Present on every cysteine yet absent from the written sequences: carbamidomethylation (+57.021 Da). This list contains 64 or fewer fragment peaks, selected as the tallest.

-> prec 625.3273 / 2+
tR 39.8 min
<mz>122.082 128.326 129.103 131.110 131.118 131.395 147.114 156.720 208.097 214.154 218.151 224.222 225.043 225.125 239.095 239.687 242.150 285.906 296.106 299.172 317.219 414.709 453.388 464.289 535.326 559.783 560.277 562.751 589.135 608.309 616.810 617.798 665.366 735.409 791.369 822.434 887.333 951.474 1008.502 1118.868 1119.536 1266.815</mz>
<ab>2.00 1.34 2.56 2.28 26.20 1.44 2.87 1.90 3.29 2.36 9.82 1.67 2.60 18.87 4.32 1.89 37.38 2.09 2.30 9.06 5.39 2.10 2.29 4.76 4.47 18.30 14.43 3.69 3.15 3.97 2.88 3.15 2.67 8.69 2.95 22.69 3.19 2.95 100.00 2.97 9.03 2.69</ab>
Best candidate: LQGESAEAFVAK
Chance of being right: 99%
Modified residues: none
Formula: C55H88N14O19
Precursor error: +4.0 ppm
Matched intensity: 76%
Bond coverage: 9 of 11
Protein: U3 small nucleolar RNA-associated protein 6 homolog (UTP6, Q9NYH9)
Species: Homo sapiens
Stretches of unproven order: L1-Q2, A6-E7
Identified fragments: 1008.502 (y10), 242.150 (b2), 822.434 (y8), 225.125 (b2-17), 559.783 (y11-18^2), 560.277 (y11-17^2), 218.151 (y2), 299.172 (b3), 1119.536 (y11-17), 735.409 (y7), 317.219 (y3), 464.289 (y4), 535.326 (y5), 951.474 (y9), 616.810 (p-17^2), 147.114 (y1), 129.103 (y1-18), 214.154 (a2)

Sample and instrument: The biological material was derived from Homo sapiens. Spectra were acquired by HCD fragmentation.